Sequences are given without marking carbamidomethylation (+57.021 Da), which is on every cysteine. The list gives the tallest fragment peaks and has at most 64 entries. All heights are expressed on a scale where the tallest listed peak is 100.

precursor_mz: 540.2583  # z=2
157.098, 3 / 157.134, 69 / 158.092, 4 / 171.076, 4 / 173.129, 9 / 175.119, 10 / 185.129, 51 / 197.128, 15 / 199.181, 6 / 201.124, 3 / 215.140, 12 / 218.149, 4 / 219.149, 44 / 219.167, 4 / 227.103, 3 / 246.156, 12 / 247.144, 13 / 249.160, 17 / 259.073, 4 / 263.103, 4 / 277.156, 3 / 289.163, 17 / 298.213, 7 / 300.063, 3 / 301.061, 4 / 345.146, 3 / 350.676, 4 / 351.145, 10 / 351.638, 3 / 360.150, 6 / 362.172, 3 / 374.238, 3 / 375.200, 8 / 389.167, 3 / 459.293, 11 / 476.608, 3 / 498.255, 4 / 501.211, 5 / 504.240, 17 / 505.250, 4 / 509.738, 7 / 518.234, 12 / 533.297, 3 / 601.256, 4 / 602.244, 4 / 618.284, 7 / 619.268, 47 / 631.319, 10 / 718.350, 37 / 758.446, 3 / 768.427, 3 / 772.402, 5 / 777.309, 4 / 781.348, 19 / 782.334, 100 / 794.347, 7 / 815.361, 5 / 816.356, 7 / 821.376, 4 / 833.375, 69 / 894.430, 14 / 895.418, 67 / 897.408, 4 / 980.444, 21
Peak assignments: 175.119: y_1 +R; 289.163: y_2 +N; 518.234: y_4 +ND; 631.319: y_5 +L; 718.350: y_6 +S; 833.375: y_7 +D; 980.444: y_8 +F; 247.144: b_2 +VF; 362.172: b_3 +D; 158.092: y_1-17; 501.211: y_4-17; 350.676: y_6-18^2+; 815.361: y_7-18; 816.356: y_7-17; 219.149: a_2
Peptide: VFDSLNDNR
How sure: secure
Elemental formula: C45H70N14O17 | Monoisotopic mass: 1078.5043 Da | Organism: Aquifex aeolicus | Neutral mass: 1078.502 Da | Order taken from the database: N6-D7

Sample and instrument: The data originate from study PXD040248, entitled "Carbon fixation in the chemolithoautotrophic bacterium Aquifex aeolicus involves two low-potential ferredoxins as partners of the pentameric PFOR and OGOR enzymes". Taxon: Aquifex aeolicus. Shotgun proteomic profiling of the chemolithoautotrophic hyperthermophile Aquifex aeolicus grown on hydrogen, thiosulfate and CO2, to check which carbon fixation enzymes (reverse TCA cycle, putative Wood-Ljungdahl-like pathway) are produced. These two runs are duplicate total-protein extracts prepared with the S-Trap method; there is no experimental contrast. Conditions of this sample: strain: VF5; material: cells; medium: SME mineral medium with H2/CO2 and thiosulfate; time: late exponential phase; extract: soluble fraction. Cleavage enzyme: trypsin. Instrument used: Q Exactive. Fragmentation used: HCD.